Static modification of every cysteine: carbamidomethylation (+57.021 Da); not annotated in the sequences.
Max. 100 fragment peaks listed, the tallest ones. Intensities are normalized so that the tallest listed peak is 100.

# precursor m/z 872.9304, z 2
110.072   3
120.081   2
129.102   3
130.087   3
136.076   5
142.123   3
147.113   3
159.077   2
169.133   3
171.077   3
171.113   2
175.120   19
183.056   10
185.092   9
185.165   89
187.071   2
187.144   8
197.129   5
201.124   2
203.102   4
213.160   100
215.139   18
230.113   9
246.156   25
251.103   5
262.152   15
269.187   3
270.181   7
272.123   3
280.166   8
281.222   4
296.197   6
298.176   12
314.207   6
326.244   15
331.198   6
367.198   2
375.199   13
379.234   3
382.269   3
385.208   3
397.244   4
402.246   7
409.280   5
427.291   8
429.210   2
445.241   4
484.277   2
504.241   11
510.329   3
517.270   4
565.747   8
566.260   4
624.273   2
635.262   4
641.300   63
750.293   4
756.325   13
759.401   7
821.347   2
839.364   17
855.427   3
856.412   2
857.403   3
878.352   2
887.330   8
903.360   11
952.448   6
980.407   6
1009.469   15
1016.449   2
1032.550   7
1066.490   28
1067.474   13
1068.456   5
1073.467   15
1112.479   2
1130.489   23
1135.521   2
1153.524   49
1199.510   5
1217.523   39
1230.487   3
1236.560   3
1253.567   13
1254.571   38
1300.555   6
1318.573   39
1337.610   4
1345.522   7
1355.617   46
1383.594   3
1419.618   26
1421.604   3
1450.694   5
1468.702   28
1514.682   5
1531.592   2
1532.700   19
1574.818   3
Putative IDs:
- LVLTTSGGIM[Oxidation]DHEEAR [99%]
Chemical formula: C72H121N21O27S
Precursor error: +0.1 ppm
Matched intensity: 76%
Bond coverage: 14 of 15
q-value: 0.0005
From protein: 40S ribosomal protein S15Aa (LOC118267106, A0A2H1VY86)
Location: 101-116
Taxon: Spodoptera frugiperda
Order not shown by the fragments: L1-V2
Fragment ions: 213.160 b2, 185.165 a2, 641.300 y5, 1153.524 y11-CH4SO, 1355.617 y13-CH4SO, 1318.573 y12, 1217.523 y11, 1254.571 y12-CH4SO, 1066.490 y10-CH4SO, 1468.702 y14-CH4SO, 1419.618 y13, 246.156 y2, 1130.489 y10, 1532.700 y14, 175.120 y1, 215.139 internal-LT, 839.364 y7-CH4SO, 1009.469 y9-CH4SO, 1073.467 y9, 326.244 b3, 756.325 y6, 375.199 y3, 504.241 y4, 903.360 y7, 185.092 internal-TT-H2O, 187.144 internal-LT-CO, 427.291 b4, 565.747 y10++, 1300.555 y12-H2O, 296.197 internal-VLT-H2O, 314.207 internal-VLT, 952.448 y8-CH4SO, 1199.510 y11-H2O, 409.280 b4-H2O, 197.129 internal-LT-H2O, 1514.682 y14-H2O, 203.102 internal-TT, 510.329 b5-H2O, 110.072 imm H, 624.273 y5-NH3, 171.113 internal-GI, 1112.479 y10-H2O, 1016.449 y8

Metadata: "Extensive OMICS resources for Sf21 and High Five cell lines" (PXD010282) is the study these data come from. Species listed for the study: Spodoptera frugiperda and Trichoplusia ni. The peptides result from digestion with trypsin. Charge deconvolution was applied to those fragments whose charge was readable.